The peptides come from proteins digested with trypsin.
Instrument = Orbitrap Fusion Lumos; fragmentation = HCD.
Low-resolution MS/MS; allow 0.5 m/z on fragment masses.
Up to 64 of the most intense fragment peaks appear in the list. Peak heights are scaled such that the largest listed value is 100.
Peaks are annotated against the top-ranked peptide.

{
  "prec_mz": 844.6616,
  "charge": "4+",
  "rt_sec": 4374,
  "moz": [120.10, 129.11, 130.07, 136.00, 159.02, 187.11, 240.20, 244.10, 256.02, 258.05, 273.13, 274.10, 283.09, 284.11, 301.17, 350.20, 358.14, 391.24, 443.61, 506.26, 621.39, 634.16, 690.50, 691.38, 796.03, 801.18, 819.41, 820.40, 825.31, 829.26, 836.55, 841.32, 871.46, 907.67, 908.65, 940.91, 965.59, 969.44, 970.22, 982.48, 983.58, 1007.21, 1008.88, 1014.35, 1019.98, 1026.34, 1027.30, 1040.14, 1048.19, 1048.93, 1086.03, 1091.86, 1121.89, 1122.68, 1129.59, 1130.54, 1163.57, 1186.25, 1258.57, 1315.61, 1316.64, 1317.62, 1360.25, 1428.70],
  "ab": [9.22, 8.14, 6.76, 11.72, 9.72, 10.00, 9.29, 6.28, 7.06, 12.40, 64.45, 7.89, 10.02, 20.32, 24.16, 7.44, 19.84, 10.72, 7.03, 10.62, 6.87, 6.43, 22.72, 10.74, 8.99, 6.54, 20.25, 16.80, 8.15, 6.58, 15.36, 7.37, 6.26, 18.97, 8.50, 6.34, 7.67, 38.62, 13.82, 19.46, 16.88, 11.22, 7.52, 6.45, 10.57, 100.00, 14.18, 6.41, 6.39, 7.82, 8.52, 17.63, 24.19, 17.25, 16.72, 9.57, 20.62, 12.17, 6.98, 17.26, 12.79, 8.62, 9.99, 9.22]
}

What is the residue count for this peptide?
Length: 29 residues.

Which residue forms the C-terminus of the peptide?
Residue: arginine (R).

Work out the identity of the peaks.
* 391.24 = y3 +CLR
* 506.26 = y4 +D
* 690.50 = y6 +AL
* 819.41 = y7 +E
* 982.48 = y8 +Y
* 1129.59 = y9 +F
* 1258.57 = y10 +E
* 1315.61 = y11 +G
* 1428.70 = y12 +L
* 907.67 = y15++ +KEQ
* 1121.89 = y19++
* 829.26 = y21+++ +DK
* 1360.25 = y23++ +YA
* 969.44 = y25+++ +SV
* 1007.21 = y26+++ +L
* 1026.34 = y27+++ +G
* 301.17 = b2 +NW
* 358.14 = b3 +G
* 283.09 = b2-H2O
* 284.11 = b2-NH3
* 273.13 = a2
* 120.10 = immonium F
* 136.00 = immonium Y
* 159.02 = immonium W
* 691.38 = y6 iso1
* 1130.54 = y9 iso1
* 1316.64 = y11 iso1

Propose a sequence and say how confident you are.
{"NWGLSVYADKPETTKEQLGEFYEALDCLR": 0.99}

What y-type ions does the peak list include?
y3, y4, y6, y7, y8, y9, y10, y11, y12, y15, y19, y21, y23, y25, y26 and y27.

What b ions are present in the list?
b2 and b3.

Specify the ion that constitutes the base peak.
The peak at m/z 1026.34 belongs to y27+++, i.e. the last 27 residues (GLSVYADKPETTKEQLGEFYEALDCLR), charge 3+.